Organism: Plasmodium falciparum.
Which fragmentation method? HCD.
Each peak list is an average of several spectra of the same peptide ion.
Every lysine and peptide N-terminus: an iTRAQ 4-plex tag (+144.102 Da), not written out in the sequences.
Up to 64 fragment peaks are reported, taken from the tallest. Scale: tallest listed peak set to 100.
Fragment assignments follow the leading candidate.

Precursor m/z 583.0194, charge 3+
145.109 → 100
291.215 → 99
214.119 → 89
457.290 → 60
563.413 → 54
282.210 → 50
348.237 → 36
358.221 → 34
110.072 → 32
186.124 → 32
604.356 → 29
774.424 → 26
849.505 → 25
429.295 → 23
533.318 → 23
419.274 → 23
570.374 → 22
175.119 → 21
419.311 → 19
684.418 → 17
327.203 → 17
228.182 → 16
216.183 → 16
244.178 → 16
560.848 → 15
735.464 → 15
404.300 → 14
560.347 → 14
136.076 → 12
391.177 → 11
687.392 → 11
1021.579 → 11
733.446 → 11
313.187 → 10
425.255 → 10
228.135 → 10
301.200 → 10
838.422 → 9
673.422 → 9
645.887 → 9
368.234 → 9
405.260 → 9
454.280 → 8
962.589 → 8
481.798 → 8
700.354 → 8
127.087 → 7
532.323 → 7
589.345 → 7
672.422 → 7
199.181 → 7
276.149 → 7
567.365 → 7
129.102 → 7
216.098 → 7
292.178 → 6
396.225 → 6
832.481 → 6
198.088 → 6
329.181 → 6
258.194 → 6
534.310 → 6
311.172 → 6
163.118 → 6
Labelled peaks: 291.215 -> y1 +K, 563.413 -> y2 +K, 282.210 -> y2^2+, 735.464 -> y4 +GD, 368.234 -> y4^2+, 849.505 -> y5 +N, 425.255 -> y5^2+, 962.589 -> y6 +L, 481.798 -> y6^2+, 532.323 -> y7^2+ +T, 589.345 -> y8^2+ +N, 645.887 -> y9^2+ +L, 244.178 -> b1 +V, 358.221 -> b2 +N, 457.290 -> b3 +V, 570.374 -> b4 +L, 684.418 -> b5 +N, 832.481 -> y5-17, 216.183 -> a1, 429.295 -> a3, 186.124 -> int NV-28, 198.088 -> int NT-18, 214.119 -> int NV, 216.098 -> int NT, 228.135 -> int LN, 311.172 -> int LNT-18, 327.203 -> int NVL, 329.181 -> int LNT, 145.109 -> intact tag
Top hit: VNVLNTLNGDKK (prob. 0.99)
Modified residues: only the fixed ones
Calculated mass: 1746.0365 Da
Bond coverage: 10 of 11